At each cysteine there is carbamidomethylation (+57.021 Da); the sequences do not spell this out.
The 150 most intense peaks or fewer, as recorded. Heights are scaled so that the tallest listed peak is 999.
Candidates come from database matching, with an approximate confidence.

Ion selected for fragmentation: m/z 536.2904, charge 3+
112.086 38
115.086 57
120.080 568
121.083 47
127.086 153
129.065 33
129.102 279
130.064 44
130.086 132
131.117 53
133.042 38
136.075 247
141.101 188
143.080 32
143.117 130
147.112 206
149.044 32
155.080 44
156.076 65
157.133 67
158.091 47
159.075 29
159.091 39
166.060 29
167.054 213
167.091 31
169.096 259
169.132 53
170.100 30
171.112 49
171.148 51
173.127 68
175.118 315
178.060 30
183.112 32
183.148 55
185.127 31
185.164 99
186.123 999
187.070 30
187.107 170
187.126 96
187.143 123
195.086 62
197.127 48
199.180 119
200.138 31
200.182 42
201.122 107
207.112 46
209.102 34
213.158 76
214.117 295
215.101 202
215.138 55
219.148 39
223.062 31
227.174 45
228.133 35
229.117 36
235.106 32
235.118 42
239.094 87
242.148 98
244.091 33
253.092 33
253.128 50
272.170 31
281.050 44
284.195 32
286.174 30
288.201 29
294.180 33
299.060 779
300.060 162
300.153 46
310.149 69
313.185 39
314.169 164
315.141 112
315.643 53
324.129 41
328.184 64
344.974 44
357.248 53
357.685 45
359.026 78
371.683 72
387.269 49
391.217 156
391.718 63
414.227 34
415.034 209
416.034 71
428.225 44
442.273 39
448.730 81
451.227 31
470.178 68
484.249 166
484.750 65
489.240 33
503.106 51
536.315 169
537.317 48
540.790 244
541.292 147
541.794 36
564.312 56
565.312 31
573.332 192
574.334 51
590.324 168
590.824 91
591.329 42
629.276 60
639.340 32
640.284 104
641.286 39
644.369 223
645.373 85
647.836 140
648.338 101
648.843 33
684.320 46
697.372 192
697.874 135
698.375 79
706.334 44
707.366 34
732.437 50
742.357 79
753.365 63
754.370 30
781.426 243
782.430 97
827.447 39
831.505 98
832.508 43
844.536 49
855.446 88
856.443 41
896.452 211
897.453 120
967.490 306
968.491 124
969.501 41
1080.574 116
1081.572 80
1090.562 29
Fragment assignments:
mz,ion
175.118,y1 +R
387.269,y3 +LV
573.332,y5 +GE
644.369,y6 +A
781.426,y7 +H
391.217,y7^2+
896.452,y8 +D
448.730,y8^2+
967.490,y9 +A
484.249,y9^2+
1080.574,y10 +L
540.790,y10^2+
590.324,y11^2+ +V
647.836,y12^2+ +D
697.372,y13^2+ +V
214.117,b2 +NV
313.185,b3 +V
158.091,y1-NH3
186.123,a2
284.195,internal VLA
300.153,internal LAD
314.169,internal VVD
324.129,internal ADH
328.184,internal DVL
112.086,immonium R-NH3
187.126,a2 iso1
391.718,y7^2+ iso1
484.750,y9^2+ iso1
541.292,y10^2+ iso1
541.794,y10^2+ iso2
574.334,y5 iso1
590.824,y11^2+ iso1
591.329,y11^2+ iso2
645.373,y6 iso1
648.338,y12^2+ iso1
648.843,y12^2+ iso2
697.874,y13^2+ iso1
698.375,y13^2+ iso2
782.430,y7 iso1
897.453,y8 iso1
968.491,y9 iso1
969.501,y9 iso2
1081.572,y10 iso1
Best hit: NVVDVLADHAGELVR, firm, 99%
Modifications: none | Formula: C69H115N21O23 | Monoisotopic mass: 1605.8475 Da | Precursor error: +1.2 ppm | Intensity explained: 41% | Cleavages seen: 11 of 14 | Protein match: Runt-related transcription factor (RUNX3, A0A671WDT9) | Position in protein: 60-74 | Species: Sparus aurata

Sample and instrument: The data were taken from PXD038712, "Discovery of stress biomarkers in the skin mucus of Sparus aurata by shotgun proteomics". Taxon: Sparus aurata. The sample: material: skin mucus; treatment: hypoxia. The proteins had been digested by trypsin. For these measurements the instrument was Q Exactive.